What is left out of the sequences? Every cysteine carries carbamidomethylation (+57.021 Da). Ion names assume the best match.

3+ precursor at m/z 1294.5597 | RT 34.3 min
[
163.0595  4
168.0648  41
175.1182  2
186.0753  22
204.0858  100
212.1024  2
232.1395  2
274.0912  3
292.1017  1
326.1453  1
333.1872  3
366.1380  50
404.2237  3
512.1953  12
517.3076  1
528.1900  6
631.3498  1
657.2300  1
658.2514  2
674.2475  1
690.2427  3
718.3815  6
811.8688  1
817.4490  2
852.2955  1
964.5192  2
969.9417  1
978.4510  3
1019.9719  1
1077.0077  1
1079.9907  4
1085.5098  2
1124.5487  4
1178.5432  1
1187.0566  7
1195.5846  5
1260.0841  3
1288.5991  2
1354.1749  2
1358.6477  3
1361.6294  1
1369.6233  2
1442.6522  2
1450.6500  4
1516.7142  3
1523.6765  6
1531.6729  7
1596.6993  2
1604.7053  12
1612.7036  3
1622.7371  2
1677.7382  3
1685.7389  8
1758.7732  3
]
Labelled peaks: y1 +R (175.1182) | y2 +G (232.1395) | y3 +T (333.1872) | y4 +A (404.2237) | y5 +L (517.3076) | y6 +N (631.3498) | y7 +S (718.3815) | y8 +V (817.4490) | y9 +F (964.5192) | y10 +C (1124.5487) | y11 +A (1195.5846) | y12 +Y (1358.6477) | y14 +GT (1516.7142) | y18²⁺ (978.4510) | y18-NH3²⁺ (969.9417) | y19-H2O²⁺ (1019.9719) | HexNAc-2H2O oxonium (168.0648) | HexNAc-H2O oxonium (186.0753) | HexNAc oxonium (204.0858) | HexHexNAc oxonium (366.1380) | HexHexNAcFuc oxonium (512.1953) | Hex2HexNAc oxonium (528.1900) | Y0²⁺ (1085.5098) | Y1²⁺ (1187.0566) | Y1+Fuc²⁺ (1260.0841) | Y2²⁺ (1288.5991) | Y2+Fuc²⁺ (1361.6294) | Y3²⁺ (1369.6233) | Y4²⁺ (1450.6500) | Y5²⁺ (1531.6729) | internal PN (212.1024) | internal PNN (326.1453)
What it could be:
1. ITPNNNGTYACFVSNLATGR plus an N-glycan near 1712 Da; its composition is open (fairly high, 90%)
Observed mass: 3880.657 Da

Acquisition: Protease for the digest: trypsin. Fragmentation used: HCD.